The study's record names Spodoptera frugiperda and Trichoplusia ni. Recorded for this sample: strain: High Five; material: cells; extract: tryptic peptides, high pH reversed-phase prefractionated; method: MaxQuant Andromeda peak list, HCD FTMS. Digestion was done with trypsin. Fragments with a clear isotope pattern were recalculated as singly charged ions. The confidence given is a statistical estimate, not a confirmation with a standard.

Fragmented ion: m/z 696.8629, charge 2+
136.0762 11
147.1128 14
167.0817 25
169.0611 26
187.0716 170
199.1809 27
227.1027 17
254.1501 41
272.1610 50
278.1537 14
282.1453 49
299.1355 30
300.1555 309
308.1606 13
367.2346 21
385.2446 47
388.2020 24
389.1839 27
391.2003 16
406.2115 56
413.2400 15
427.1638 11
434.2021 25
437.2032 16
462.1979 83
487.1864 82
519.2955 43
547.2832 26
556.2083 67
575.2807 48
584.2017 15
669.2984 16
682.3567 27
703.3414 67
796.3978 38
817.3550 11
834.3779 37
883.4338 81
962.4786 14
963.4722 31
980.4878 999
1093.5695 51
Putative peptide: EGLIPSNYIQMK
ID confidence: 99%
Elemental formula: C62H101N15O19S; Theoretical neutral mass: 1391.7119 Da; Share of listed intensity explained: 84%; Cleavages seen: 10 of 11; Residues the ladder does not order: E1-G2
Fragment annotation: 147.1128 -> y1; 278.1537 -> y2; 406.2115 -> y3; 519.2955 -> y4; 682.3567 -> y5; 796.3978 -> y6; 883.4338 -> y7; 980.4878 -> y8; 1093.5695 -> y9; 547.2832 -> y9^2; 187.0716 -> b2; 300.1555 -> b3; 413.2400 -> b4; 388.2020 -> y3-18; 389.1839 -> y3-17; 962.4786 -> y8-18; 169.0611 -> b2-18; 282.1453 -> b3-18; 272.1610 -> a3; 385.2446 -> a4; 299.1355 -> internal PSN; 391.2003 -> internal NYI; 462.1979 -> internal PSNY; 575.2807 -> internal PSNYI; 703.3414 -> internal PSNYIQ; 136.0762 -> imm Y